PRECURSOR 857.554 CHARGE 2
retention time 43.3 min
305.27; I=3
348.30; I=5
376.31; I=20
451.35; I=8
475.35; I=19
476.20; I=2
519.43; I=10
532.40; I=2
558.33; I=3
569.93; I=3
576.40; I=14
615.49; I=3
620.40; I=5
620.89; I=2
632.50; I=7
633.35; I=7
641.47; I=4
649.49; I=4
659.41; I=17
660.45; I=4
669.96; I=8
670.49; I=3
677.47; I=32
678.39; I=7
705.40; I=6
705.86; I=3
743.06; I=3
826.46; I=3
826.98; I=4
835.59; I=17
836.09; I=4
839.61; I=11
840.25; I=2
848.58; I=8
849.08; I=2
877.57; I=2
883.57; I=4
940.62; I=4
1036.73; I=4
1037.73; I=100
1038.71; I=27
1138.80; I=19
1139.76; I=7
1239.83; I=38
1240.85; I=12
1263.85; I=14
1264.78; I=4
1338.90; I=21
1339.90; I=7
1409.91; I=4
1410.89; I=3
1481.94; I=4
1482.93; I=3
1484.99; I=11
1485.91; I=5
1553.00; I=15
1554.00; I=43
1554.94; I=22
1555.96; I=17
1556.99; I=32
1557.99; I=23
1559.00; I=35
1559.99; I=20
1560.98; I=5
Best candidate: [TMTpro]-AVTTPGK[TMTpro]K[TMTpro] (prob. 99%)
Modified residues: a TMTpro tag on the N-terminus, a TMTpro tag on K7 and a TMTpro tag on K8
Monoisotopic mass: 1713.0970 Da
Bonds covered: 7 of 7
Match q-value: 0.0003
From protein: Nucleolin (NCL, P19338)
Residues: 103-110
Taxon: Homo sapiens
Measured neutral mass: 1713.093 Da
Order taken from the database: none
Matched peaks: 348.30: a1, 376.31: b1, 451.35: y1, 475.35: b2, 476.20: b2 13C, 519.43: y4++, 558.33: b3-H2O, 569.93: y5++, 576.40: b3, 620.40: y6++, 649.49: a4, 659.41: b4-H2O, 660.45: b4-H2O 13C, 669.96: y7++, 677.47: b4, 678.39: b4 13C, 848.58: prec-H2O++, 883.57: y2, 940.62: y3, 1037.73: y4, 1038.71: y4 13C, 1138.80: y5, 1139.76: y5 13C, 1239.83: y6, 1240.85: y6 13C, 1263.85: b7, 1264.78: b7 13C, 1338.90: y7, 1339.90: y7 13C

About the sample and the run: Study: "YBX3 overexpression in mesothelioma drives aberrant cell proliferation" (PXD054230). The sample was prepared from Homo sapiens. The sample: material: cultured cells; mixed conditions: mesothelioma patient-derived cell lines 7T, 8T, 13T and healthy primary control cells. Digestion of the proteins employed trypsin. MS2 spectra: CID, acquired on Orbitrap Fusion Lumos. Fragments were measured at unit resolution, so match them within 0.5 m/z.